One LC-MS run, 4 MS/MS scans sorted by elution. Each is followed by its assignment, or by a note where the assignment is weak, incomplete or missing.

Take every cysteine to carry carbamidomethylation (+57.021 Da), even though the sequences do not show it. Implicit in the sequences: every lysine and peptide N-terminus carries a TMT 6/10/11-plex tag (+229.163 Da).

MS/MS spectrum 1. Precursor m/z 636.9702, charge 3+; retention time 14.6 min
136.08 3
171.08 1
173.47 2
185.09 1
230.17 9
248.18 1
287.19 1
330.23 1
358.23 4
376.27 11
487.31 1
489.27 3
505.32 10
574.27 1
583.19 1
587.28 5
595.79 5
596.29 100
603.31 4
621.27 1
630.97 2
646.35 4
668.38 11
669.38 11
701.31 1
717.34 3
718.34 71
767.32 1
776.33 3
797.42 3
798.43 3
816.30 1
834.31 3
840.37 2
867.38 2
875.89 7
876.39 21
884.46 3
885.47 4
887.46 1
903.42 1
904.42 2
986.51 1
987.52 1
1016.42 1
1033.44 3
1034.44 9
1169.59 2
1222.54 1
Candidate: no confident match

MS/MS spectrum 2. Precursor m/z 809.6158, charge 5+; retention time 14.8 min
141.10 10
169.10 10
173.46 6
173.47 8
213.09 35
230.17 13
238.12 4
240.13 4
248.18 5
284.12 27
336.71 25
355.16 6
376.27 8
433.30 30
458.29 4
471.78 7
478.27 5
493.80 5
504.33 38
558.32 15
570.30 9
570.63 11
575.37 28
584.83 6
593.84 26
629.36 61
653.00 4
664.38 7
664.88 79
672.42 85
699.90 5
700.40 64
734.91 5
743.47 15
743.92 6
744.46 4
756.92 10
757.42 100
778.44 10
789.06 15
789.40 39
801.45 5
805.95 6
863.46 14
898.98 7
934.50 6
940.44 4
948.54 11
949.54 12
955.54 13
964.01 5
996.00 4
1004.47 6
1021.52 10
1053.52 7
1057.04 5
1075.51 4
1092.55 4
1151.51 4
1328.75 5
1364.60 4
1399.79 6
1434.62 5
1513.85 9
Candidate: AKQEAEAAAANPDAAAN[+0.9840]GTKDEEM[+15.9949]PDAPAAGK (prob. 0.90)
Cleavages seen: 20 of 31 | Organism: Chaetomium thermophilum
Peak labels: 141.10 int AP-CO; 169.10 int AP; 213.09 int PD; 230.17 intact tag; 240.13 int APA; 284.12 int PDA; 336.71 y5 2+; 355.16 int PDAA; 376.27 y1; 433.30 y2; 458.29 b4 2+; 478.27 y8 2+; 493.80 b5 2+; 504.33 y3; 558.32 b6 2+; 575.37 y4; 584.83 b7-H2O 2+; 593.84 b7 2+; 629.36 b8 2+; 664.88 b9 2+; 672.42 y5; 700.40 b10 2+; 757.42 b11 2+; 805.95 b12 2+; 863.46 b13 2+; 898.98 b14 2+; 934.50 b15 2+; 955.54 y8; 964.01 y15-CH4SO 2+; 996.00 y15 2+; 1021.52 y16-CH4SO 2+; 1053.52 y16 2+; 1328.75 b9; 1399.79 b10; 1513.85 b11

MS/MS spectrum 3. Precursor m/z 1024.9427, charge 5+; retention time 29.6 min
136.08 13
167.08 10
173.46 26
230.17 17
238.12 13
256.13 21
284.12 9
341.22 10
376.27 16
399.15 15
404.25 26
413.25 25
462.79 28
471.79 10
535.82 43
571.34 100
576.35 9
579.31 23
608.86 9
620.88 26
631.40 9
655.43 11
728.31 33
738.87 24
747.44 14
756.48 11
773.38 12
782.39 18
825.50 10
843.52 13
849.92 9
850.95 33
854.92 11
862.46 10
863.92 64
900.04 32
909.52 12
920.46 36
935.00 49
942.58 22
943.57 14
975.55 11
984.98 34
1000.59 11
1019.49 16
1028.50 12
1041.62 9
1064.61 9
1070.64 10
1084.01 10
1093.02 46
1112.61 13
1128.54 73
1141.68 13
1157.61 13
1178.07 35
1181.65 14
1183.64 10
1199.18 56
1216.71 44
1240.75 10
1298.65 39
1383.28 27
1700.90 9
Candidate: YEYKN[+0.9840]GFDSYIESEAVPSALPTAQNSPQKPPLGLYAEK with an M+1 precursor (prob. 0.90)
Cleavages seen: 19 of 37 | Organism: Chaetomium thermophilum
Peak labels: 136.08 Imm-Y; 230.17 intact tag; 238.12 int PSA-H2O; 256.13 int PSA; 376.27 y1; 576.35 y3; 579.31 b5 2+; 608.86 y9 2+; 738.87 b8 2+; 773.38 b9-H2O 2+; 782.39 b9 2+; 854.92 b10-H2O 2+; 863.92 b10 2+; 900.04 y12 2+; 909.52 y6; 920.46 b11 2+; 943.57 y13 2+; 984.98 b12 2+; 1000.59 y14 2+; 1019.49 b13-H2O 2+; 1028.50 b13 2+; 1064.61 y15 2+; 1084.01 b14-H2O 2+; 1093.02 b14 2+; 1128.54 b15 2+; 1157.61 b5; 1178.07 b16 2+; 1199.18 y18 2+; 1216.71 y9; 1383.28 y22 2+

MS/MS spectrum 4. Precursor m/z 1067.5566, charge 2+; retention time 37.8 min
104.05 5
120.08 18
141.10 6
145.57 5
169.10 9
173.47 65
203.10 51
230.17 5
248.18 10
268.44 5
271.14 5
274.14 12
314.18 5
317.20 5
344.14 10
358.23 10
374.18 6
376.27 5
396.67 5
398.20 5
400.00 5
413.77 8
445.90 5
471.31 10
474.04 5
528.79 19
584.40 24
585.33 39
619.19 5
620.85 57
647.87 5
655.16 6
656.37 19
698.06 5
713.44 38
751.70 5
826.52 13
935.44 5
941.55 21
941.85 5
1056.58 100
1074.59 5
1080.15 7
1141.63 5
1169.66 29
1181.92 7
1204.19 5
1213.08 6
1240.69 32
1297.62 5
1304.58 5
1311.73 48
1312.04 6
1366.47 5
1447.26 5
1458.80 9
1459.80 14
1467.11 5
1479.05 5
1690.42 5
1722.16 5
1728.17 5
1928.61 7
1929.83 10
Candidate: QLLELDDLAAFMGGGVAPS with an M+1 precursor (prob. 0.99)
Cleavages seen: 13 of 18 | Organism: Chaetomium thermophilum
Peak labels: 104.05 Imm-M; 120.08 Imm-F; 141.10 int AP-CO; 169.10 int AP; 203.10 y2; 230.17 intact tag; 271.14 int GGGV; 274.14 y3; 344.14 int LDD; 358.23 b1; 471.31 b2; 584.40 b3; 713.44 b4; 826.52 b5; 941.55 b6; 1056.58 b7; 1169.66 b8; 1240.69 b9; 1311.73 b10; 1458.80 b11; 1459.80 b11 iso1

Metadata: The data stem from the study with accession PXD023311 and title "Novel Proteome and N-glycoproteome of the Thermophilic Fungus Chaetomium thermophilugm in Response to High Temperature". This one is from Thermochaetoides thermophila. The sample: strain: CGMCC 3.17990; material: mycelium; medium: CCM medium; time: 3 days growth; temperature: 30, 50 and 55 °C mixed in one TMT set; fraction: 4. Digested with trypsin. For these measurements the instrument was Q Exactive Plus and fragmentation was done by HCD.